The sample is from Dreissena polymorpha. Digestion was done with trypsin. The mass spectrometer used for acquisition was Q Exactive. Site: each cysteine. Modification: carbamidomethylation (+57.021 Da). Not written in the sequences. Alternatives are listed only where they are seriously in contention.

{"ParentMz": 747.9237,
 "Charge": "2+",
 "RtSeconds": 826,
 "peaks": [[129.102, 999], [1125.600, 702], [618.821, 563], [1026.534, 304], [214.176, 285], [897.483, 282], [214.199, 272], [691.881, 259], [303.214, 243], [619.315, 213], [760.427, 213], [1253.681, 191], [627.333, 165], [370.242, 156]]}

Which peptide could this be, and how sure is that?
* LKQVEHTLNEKR, 98%

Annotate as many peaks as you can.
y(2) 303.214, b(3) 370.242, y(10)-17^2 618.821, y(10)^2 627.333, y(6) 760.427, y(7) 897.483, y(8) 1026.534, y(9) 1125.600, y(10) 1253.681

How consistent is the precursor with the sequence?
The m/z should be 747.9230 in theory, so the error is +1.0 ppm.